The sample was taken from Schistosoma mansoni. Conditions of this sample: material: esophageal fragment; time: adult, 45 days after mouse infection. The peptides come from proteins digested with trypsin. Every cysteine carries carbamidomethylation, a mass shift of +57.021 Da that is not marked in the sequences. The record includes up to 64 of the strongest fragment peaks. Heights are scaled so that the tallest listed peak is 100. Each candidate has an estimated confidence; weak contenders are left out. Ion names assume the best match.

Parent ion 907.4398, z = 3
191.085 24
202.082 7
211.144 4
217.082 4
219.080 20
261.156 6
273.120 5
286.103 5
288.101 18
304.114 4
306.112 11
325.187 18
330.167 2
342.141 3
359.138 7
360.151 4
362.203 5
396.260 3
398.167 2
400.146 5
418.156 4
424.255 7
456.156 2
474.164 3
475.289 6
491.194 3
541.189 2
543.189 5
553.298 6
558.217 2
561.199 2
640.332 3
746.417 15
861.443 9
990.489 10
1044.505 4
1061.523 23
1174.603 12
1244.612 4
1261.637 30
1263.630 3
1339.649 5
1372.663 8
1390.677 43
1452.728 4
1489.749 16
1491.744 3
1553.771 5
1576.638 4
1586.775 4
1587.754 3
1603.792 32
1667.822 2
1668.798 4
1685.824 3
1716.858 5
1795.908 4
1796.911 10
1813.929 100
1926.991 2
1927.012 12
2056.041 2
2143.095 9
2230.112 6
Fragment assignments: 191.085 = a2, 202.082 = int NS, 211.144 = int LP, 217.082 = int SE, 219.080 = b2, 261.156 = y2, 273.120 = int SAN, 286.103 = int SSE-H2O, 288.101 = b3-H2O, 304.114 = int SSE, 306.112 = b3, 325.187 = int PIN, 330.167 = int SEL, 359.138 = b4-H2O, 360.151 = int SANS, 362.203 = y3, 418.156 = int NSSE, 424.255 = int PINV, 474.164 = b5-NH3, 475.289 = y4, 491.194 = b5, 553.298 = int PINVE, 561.199 = b6-NH3, 640.332 = int PINVES, 746.417 = y6, 861.443 = y7, 990.489 = y8, 1044.505 = y9-NH3, 1061.523 = y9, 1174.603 = y10, 1244.612 = y11-NH3, 1261.637 = y11, 1372.663 = y12-H2O, 1390.677 = y12, 1489.749 = y13, 1586.775 = y14-NH3, 1603.792 = y14, 1795.908 = y16-H2O, 1796.911 = y16-NH3, 1813.929 = y16, 1927.012 = y17, 2056.041 = y18, 2143.095 = y19, 2230.112 = y20
Best match: SMSANSSELPINVESLAEDRDLTNK
Confidence: almost certain
Chemical formula: C111H186N32O45S
Monoisotopic mass: 2719.2971 Da
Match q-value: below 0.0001
Residues the ladder does not order: S1-M2, A4-N5, P10-I11, R20-D21, N24-K25